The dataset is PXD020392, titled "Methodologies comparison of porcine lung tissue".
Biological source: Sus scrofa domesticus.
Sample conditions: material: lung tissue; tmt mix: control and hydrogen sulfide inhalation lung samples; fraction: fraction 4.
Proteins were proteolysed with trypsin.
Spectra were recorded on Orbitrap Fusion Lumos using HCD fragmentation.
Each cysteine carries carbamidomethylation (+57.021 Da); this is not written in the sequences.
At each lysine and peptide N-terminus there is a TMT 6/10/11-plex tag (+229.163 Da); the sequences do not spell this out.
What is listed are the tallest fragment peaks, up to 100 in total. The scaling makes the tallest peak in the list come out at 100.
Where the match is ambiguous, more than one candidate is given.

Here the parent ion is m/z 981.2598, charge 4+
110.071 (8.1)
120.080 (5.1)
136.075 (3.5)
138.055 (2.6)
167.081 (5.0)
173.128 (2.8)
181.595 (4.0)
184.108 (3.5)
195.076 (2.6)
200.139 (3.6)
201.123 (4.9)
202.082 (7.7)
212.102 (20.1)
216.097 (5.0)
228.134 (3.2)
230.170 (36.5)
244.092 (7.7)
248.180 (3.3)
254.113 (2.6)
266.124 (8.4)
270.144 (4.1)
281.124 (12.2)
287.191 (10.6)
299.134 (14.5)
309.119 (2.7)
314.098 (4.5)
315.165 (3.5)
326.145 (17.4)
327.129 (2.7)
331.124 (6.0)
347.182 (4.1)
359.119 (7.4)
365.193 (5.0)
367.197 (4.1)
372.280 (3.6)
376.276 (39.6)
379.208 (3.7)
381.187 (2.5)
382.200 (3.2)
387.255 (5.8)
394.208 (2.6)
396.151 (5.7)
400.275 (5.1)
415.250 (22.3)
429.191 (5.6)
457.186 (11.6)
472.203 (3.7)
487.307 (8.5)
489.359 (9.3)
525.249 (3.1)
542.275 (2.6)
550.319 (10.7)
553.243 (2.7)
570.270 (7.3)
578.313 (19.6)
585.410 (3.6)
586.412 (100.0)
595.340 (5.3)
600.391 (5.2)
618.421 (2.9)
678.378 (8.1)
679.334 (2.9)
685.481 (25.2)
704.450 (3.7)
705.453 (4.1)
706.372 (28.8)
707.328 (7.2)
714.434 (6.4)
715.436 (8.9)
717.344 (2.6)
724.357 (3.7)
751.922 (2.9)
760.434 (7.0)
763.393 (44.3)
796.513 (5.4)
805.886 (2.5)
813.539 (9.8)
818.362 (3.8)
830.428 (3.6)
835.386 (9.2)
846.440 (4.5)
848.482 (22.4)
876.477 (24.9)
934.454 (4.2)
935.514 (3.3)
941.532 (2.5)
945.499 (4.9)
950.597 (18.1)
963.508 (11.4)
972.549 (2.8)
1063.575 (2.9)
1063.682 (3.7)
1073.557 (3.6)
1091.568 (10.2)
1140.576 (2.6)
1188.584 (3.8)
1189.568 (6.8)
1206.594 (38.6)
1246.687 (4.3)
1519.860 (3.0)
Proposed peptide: GQYQGLSQDPNSLSNLDQDLPNNMIHQVPIK, probability 99%
PTMs: only the fixed ones | Molecular formula: C164[13C]8H275N45[15N]2O55S | Precursor mass error: +0.1 ppm | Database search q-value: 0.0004 | Precursor neutral mass: 3921.010 Da | Order not shown by the fragments: P10-L20, P21-M24
Interpreted peaks: Imm-H (110.071) | Imm-Y (136.075) | internal LS-CO (173.128) | internal PN-CO (184.108) | internal NL-CO (200.139) | internal LS (201.123) | internal NS (202.082) | internal PN (212.102) | internal SQ (216.097) | internal NL (228.134) | intact tag (230.170) | internal QD (244.092) | internal HQ (266.124) | internal PNS-H2O (281.124) | b_1+ (287.191) | internal PNS (299.134) | internal NSL (315.165) | internal PNN (326.145) | internal DPN (327.129) | internal SQD (331.124) | internal DQD (359.119) | internal HQV (365.193) | y_1+ (376.276) | internal IHQ (379.208) | a_2+ (387.255) | b_2+ (415.250) | internal PNNM (457.186) | internal LDQD (472.203) | y_2+ (489.359) | a_3+ (550.319) | internal PNNMI (570.270) | b_3+ (578.313) | y_3+ (586.412) | a_4+ (678.378) | y_4+ (685.481) | b_4+ (706.372) | internal PNNMIH (707.328) | y_11-NH3++ (751.922) | y_11++ (760.434) | b_5+ (763.393) | y_5-NH3+ (796.513) | y_5+ (813.539) | a_6+ (848.482) | b_6+ (876.477) | a_7+ (935.514) | b_7-H2O+ (945.499) | y_6+ (950.597) | b_7+ (963.508) | a_8+ (1063.575) | y_7+ (1063.682) | b_8-H2O+ (1073.557) | b_8+ (1091.568) | b_9-H2O+ (1188.584) | b_9-NH3+ (1189.568) | b_9+ (1206.594) | y_11+ (1519.860)